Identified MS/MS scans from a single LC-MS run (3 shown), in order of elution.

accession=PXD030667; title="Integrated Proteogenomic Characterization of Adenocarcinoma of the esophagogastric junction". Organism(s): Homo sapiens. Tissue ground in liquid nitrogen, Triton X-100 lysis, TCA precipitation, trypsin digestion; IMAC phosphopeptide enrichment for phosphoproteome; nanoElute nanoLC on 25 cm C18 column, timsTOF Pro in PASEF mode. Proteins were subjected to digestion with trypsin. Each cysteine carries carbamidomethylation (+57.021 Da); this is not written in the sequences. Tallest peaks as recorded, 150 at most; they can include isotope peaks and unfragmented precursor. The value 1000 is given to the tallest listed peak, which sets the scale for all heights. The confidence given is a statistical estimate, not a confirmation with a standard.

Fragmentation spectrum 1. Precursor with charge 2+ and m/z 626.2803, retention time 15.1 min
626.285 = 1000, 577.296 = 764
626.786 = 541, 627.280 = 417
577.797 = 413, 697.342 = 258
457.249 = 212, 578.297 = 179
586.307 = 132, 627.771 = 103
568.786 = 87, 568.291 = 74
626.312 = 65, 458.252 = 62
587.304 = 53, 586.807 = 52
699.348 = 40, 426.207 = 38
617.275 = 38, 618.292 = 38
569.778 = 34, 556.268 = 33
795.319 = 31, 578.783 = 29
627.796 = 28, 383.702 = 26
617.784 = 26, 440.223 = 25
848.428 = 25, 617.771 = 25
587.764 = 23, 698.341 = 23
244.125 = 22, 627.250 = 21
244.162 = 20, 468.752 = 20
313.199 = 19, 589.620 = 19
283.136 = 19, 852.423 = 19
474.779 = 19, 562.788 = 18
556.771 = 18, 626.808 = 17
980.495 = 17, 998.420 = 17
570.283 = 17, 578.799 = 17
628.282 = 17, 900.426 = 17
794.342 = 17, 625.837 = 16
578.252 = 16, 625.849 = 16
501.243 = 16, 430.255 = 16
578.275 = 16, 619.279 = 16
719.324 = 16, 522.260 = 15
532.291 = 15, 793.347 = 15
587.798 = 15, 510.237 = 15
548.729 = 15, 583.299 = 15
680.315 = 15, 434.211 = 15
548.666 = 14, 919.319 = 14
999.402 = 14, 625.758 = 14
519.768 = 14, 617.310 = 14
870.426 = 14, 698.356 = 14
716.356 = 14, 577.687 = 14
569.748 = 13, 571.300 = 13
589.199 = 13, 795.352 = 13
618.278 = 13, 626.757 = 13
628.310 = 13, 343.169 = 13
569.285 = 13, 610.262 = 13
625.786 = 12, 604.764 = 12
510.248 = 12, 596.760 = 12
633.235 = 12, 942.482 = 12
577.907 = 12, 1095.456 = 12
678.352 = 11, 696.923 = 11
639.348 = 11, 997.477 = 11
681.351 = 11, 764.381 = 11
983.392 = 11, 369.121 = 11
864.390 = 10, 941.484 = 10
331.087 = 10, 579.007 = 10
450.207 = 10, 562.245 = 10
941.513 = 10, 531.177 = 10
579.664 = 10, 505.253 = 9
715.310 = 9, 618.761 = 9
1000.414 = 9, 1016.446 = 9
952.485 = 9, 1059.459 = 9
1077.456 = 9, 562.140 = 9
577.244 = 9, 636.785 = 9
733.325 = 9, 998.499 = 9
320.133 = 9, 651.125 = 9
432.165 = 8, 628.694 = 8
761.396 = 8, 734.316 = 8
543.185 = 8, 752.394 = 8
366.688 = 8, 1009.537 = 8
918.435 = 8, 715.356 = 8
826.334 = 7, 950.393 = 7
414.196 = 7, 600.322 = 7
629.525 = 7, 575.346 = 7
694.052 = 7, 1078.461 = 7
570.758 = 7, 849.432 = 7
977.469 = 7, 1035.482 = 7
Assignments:
457.249  y4
998.420  y8
1095.456  y9
414.196  b3
628.310  b5
795.319  b6
1077.456  b9
343.169  y3-NH3
440.223  y4-NH3
639.348  y6-H3PO4
719.324  y6-H2O
900.426  y8-H3PO4
997.477  y9-H3PO4
697.342  b6-H3PO4
426.207  b8-H3PO4^2+
1059.459  b9-H2O
600.322  a5
577.296  precursor-H3PO4^2+
617.275  precursor-H2O^2+
626.285  precursor^2+
458.252  y4 isotope
577.797  precursor-H3PO4^2+ isotope
626.786  precursor^2+ isotope
698.341  b6-H3PO4 isotope
1078.461  b9 isotope
Proposed sequence: RPCTIS[Phospho]PGQR
Match probability: 0.95
Alternatives: none close
Calculated monoisotopic mass: 1250.5591 Da; Neutral mass: 1250.546 Da

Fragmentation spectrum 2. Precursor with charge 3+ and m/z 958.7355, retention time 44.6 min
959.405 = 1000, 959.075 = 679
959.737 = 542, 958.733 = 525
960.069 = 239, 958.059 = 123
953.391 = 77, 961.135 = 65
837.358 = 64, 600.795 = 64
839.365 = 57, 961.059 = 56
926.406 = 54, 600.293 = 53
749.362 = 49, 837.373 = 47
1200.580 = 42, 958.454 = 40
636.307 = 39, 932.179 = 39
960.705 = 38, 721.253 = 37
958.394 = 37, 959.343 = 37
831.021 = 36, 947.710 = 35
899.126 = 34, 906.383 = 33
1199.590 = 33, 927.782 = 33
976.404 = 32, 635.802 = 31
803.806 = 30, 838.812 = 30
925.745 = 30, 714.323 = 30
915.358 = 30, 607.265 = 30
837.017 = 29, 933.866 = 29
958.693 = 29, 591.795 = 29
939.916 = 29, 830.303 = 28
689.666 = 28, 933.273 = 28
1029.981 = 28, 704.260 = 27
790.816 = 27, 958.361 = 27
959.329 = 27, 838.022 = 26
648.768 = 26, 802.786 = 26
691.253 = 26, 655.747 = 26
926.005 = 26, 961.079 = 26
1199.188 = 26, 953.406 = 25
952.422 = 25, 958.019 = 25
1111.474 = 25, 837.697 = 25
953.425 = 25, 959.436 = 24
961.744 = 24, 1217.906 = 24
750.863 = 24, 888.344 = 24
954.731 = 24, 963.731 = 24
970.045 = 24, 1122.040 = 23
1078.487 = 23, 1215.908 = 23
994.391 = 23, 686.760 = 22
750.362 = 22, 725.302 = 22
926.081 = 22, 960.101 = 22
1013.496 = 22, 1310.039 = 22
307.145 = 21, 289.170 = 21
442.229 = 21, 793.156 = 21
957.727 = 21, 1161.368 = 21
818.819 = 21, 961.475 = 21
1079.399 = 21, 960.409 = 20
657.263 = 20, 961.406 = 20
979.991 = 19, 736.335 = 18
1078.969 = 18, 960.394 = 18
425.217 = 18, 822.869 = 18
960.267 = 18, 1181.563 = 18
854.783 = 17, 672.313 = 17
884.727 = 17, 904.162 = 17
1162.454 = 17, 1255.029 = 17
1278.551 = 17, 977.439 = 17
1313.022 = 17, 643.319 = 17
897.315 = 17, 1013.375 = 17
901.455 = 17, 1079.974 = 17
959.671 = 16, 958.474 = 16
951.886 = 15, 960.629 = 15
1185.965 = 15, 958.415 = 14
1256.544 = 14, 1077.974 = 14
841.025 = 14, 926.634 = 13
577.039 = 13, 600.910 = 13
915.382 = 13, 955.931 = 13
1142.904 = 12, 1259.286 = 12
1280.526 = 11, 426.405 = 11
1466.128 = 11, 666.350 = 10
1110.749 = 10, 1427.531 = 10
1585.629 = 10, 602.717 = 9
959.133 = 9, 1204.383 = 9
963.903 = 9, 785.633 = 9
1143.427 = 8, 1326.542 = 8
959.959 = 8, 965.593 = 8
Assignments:
901.455  y8
1199.590  y12
600.293  y12^2+
635.802  y13^2+
839.365  y16^2+
1077.974  y20^2+
1255.029  y23^2+
802.786  b13^2+
915.358  b16^2+
442.229  y8-H2O^2+
1181.563  y12-H2O
1280.526  b11-H3PO4
1079.399  b20-H2O^2+
958.733  precursor^3+
600.795  y12^2+ isotope
636.307  y13^2+ isotope
959.075  precursor^3+ isotope
Proposed sequence: SYDPPCPGHWT[Phospho]PEAPGSGTTCPGLPR
Match probability: 0.85
Alternatives: none close
Calculated monoisotopic mass: 2873.1939 Da; Neutral mass: 2873.185 Da

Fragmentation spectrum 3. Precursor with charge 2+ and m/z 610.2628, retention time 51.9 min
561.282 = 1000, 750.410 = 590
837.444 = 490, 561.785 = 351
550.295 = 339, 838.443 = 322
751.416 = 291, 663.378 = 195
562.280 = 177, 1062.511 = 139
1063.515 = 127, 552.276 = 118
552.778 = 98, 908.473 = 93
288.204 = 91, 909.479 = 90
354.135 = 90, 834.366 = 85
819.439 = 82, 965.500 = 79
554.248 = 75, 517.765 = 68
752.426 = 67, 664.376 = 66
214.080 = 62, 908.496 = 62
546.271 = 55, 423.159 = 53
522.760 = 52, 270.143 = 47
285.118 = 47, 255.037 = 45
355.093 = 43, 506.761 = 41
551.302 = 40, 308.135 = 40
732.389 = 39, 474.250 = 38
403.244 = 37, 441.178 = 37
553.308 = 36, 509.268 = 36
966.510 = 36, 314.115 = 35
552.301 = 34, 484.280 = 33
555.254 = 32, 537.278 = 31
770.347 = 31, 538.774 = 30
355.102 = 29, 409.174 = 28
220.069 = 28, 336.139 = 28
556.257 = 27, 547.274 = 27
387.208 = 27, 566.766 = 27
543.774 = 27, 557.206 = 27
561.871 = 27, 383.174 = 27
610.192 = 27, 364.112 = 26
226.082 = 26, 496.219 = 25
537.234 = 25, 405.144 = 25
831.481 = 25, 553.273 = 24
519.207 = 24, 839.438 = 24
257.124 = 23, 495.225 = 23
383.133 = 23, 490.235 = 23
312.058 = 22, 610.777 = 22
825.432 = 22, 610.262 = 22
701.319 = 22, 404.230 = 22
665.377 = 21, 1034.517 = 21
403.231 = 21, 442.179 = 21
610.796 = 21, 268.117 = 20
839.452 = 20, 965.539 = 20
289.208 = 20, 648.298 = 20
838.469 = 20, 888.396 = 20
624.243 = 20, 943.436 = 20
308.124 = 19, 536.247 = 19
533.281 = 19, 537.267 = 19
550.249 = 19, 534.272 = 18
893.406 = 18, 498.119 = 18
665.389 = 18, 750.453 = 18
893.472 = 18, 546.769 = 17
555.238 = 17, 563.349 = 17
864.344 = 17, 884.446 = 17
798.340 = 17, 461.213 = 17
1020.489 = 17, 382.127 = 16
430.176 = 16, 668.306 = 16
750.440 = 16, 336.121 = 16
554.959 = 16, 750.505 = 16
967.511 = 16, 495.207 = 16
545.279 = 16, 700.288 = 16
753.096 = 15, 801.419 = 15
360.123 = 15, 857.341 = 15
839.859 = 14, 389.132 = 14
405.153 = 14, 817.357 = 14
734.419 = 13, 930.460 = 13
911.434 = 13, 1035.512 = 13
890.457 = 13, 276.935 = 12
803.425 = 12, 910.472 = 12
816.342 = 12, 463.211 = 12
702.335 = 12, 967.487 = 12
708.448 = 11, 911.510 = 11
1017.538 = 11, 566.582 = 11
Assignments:
288.204  y2
403.231  y3
550.295  y4
663.378  y5
750.410  y6
837.444  y7
908.473  y8
965.500  y9
566.766  y10^2+
255.037  b2
312.058  b3
533.281  y4-NH3
732.389  y6-H2O
819.439  y7-H2O
890.457  y8-H2O
474.250  y9-H2O^2+
1034.517  y10-H3PO4
517.765  y10-H3PO4^2+
214.080  b3-H3PO4
285.118  b4-H3PO4
834.366  b9-H3PO4
561.282  precursor-H3PO4^2+
289.208  y2 isotope
551.302  y4 isotope
561.785  precursor-H3PO4^2+ isotope
664.376  y5 isotope
665.377  y5 2nd isotope
838.443  y7 isotope
839.452  y7 2nd isotope
909.479  y8 isotope
966.510  y9 isotope
967.511  y9 2nd isotope
1035.512  y10-H3PO4 isotope
Proposed sequence: SS[Phospho]GASSIFDLR
Match probability: 0.85
Alternatives: S[Phospho]SGASSIFDLR (0.15)
Positional isomers that this scan does not fully resolve.
Calculated monoisotopic mass: 1218.5282 Da; Neutral mass: 1218.511 Da